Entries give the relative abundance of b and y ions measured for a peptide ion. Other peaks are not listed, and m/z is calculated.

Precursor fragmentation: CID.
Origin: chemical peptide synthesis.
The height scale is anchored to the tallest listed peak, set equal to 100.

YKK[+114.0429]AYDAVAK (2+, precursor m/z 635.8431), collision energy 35
979.521:100.0 "y8"
737.383:75.0 "y7"
388.255:53.0 "y4"
883.431:53.0 "b6"
1053.536:38.0 "b8"
534.303:36.0 "b3"
554.311:29.0 "y9²⁺"
1124.573:26.0 "b9"
292.166:24.0 "b2"
666.346:23.0 "y6"
218.150:18.0 "y2"
527.272:15.0 "b8²⁺"
605.341:15.0 "b4"
490.264:12.0 "y8²⁺"
768.404:11.0 "b5"
503.282:10.0 "y5"
954.468:10.0 "b7"
317.218:6.0 "y3"
562.790:6.0 "b9²⁺"
477.738:5.0 "b7²⁺"
442.219:1.0 "b6²⁺"
1107.616:1.0 "y9"

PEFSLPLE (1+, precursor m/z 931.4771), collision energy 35
574.287:100.0 "b5"
374.171:43.0 "b3"
358.197:31.0 "y3"
784.424:18.0 "b7"
471.281:10.0 "y4"
461.203:9.0 "b4"
671.340:8.0 "b6"
705.382:6.0 "y6"
558.313:3.0 "y5"

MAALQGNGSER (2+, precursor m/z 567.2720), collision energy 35
619.279:100.0 "y6"
747.338:79.0 "y7"
274.122:43.0 "b3"
515.265:33.0 "b5"
466.233:26.0 "y9²⁺"
860.422:25.0 "y8"
387.206:24.0 "b4"
931.459:21.0 "y9"
448.215:15.0 "y4"
501.752:10.0 "y10²⁺"
203.085:9.0 "b2"
430.715:8.0 "y8²⁺"
562.258:8.0 "y5"
374.173:7.0 "y7²⁺"
175.119:6.0 "y1"
304.162:4.0 "y2"
391.194:4.0 "y3"
686.329:3.0 "b7"
959.425:3.0 "b10"
1002.496:3.0 "y10"
743.350:2.0 "b8"
830.383:2.0 "b9"

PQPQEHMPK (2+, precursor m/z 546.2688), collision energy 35
866.419:100.0 "y7"
226.119:29.0 "b2"
848.372:13.0 "b7"
433.713:9.0 "y7²⁺"
244.166:5.0 "y2"
473.216:5.0 "b8²⁺"
512.265:4.0 "y4"
375.206:3.0 "y3"
717.331:3.0 "b6"
359.169:2.0 "b6²⁺"
497.742:2.0 "y8²⁺"
580.273:2.0 "b5"
641.308:2.0 "y5"
945.425:2.0 "b8"
424.690:1.0 "b7²⁺"
451.230:1.0 "b4"

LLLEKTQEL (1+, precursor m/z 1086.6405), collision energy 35
955.546:100.0 "b8"
826.503:42.0 "b7"
698.445:38.0 "b6"
618.346:19.0 "y5"
860.472:18.0 "y7"
469.302:17.0 "b4"
597.397:16.0 "b5"
747.388:15.0 "y6"
973.556:6.0 "y8"
340.259:3.0 "b3"